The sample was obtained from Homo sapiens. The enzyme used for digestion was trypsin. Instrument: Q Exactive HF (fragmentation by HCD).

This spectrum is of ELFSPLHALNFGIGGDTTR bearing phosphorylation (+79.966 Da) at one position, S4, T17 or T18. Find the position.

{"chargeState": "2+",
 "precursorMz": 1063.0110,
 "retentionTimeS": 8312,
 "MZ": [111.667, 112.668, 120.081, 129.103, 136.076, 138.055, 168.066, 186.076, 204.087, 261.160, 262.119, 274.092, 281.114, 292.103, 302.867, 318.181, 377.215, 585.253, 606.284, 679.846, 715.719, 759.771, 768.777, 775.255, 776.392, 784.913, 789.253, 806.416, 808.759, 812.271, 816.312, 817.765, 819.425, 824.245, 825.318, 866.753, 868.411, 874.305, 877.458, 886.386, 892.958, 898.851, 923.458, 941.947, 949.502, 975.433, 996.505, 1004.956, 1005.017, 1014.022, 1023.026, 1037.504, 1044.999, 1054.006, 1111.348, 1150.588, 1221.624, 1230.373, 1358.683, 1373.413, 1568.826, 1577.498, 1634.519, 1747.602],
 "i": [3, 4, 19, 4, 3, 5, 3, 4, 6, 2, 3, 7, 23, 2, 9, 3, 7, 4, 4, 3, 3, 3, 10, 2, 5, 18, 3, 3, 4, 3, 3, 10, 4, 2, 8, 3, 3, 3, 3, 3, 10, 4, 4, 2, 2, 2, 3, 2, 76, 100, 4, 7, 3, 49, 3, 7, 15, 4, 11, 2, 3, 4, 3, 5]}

The modification resides on S4; written in full, ELFS(+79.97)PLHALNFGIGGDTTR. S4 accounts for y15(2+) at 784.913, y12 at 1221.624 and y13 at 1358.683, which T17 cannot do. y15(2+) at 784.913, y12 at 1221.624 and y13 at 1358.683 can be explained by S4 but not by T18.

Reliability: 0.99
Peaks accounted for:
ion	m/z
imm F	120.081
internal LF	261.160
internal NF	262.119
internal FGI	318.181
y3	377.215
y6	606.284
y13(2+)	679.846
y8	776.392
y15(2+)	784.913
b7-H3PO4	806.416
y16-H3PO4(2+)	819.425
y16(2+)	868.411
b8-H3PO4	877.458
b7-H2O	886.386
y17-H3PO4(2+)	892.958
y9	923.458
y17(2+)	941.947
y18-H3PO4(2+)	949.502
b8	975.433
p-H3PO4(2+)	1014.022
y10	1037.504
p-H2O(2+)	1054.006
y11	1150.588
y12	1221.624
y13	1358.683
y15	1568.826